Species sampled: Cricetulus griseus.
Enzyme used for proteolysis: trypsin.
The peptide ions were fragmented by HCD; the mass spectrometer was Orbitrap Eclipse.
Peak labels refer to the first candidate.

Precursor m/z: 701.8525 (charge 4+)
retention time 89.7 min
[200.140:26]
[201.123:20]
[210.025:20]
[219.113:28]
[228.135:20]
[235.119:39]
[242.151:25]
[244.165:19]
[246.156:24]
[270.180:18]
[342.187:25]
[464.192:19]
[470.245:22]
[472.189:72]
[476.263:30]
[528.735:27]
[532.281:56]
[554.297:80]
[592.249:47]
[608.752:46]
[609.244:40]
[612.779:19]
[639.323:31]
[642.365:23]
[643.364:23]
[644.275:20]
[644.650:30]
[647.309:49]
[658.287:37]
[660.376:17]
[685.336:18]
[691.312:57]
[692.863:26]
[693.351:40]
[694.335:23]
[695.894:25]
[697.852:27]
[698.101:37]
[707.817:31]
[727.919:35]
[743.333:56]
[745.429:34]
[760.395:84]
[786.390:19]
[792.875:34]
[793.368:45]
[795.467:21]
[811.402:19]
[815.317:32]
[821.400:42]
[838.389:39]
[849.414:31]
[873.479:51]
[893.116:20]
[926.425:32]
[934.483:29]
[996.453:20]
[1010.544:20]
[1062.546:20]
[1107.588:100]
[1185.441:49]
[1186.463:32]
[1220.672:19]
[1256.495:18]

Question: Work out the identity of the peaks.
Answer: 235.119 = internal PH, 242.151 = internal QL, 270.180 = internal VVA, 472.189 = b7(2+), 528.735 = b8(2+), 532.281 = y6, 554.297 = y11(2+), 608.752 = b9(2+), 644.650 = b16(3+), 647.309 = y7, 658.287 = b10(2+), 660.376 = y13(2+), 695.894 = y14(2+), 707.817 = b11(2+), 743.333 = b12(2+), 745.429 = y15(2+), 760.395 = y8, 792.875 = b13(2+), 815.317 = b6, 849.414 = b14(2+), 873.479 = y9, 1010.544 = y10, 1107.588 = y11, 1220.672 = y12

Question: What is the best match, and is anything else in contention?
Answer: KMC(+57.02)EEHQLC(+57.02)VVAVLPHILDTGAAGR
Estimated confidence: 0.99

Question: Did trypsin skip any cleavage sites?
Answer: 1 left uncut: after K1.

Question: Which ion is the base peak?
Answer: m/z 1107.588 represents y11, namely the last 11 residues (PHILDTGAAGR), charge 1+.

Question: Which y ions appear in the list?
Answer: y6, y7, y8, y9, y10, y11, y12, y13, y14 and y15.